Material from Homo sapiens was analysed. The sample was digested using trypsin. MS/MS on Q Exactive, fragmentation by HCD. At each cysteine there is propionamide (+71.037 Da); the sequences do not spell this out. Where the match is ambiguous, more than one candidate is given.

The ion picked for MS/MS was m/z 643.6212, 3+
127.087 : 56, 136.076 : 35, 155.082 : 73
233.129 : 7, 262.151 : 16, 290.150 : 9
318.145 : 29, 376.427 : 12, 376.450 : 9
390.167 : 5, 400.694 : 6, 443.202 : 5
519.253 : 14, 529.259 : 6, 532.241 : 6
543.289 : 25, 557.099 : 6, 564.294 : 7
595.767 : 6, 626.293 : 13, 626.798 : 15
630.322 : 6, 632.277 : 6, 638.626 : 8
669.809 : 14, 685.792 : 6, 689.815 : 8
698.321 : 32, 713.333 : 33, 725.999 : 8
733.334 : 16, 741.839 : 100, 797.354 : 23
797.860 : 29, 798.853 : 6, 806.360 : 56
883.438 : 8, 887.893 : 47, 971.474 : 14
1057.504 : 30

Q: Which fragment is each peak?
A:
127.087 → a2+
136.076 → Imm-Y
155.082 → b2+
262.151 → y2+
290.150 → a3+
318.145 → b3+
390.167 → int. PYE
519.253 → y4+
529.259 → y10++
626.293 → y12++
626.798 → y12++ isotope
669.809 → y13++
689.815 → y14-NH3++
698.321 → y14++
713.333 → y6+
741.839 → y15++
797.354 → y16-H2O++
797.860 → y16-H2O++ isotope
806.360 → y16++
883.438 → y8+
887.893 → y17++
1057.504 → y10+

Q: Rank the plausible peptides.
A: {"GPYESGSGHSSGLGHQESR": "firm, 99%"}

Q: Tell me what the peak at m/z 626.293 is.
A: The ion y12++ accounts for m/z 626.293: the last 12 residues (GHSSGLGHQESR), charge 2+.

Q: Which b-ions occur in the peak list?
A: b2 and b3.

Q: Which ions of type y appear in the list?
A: y2, y4, y6, y8, y10, y12, y13, y14, y15, y16 and y17.

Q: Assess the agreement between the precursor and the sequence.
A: +0.5 ppm, based on a calculated m/z of 643.6209.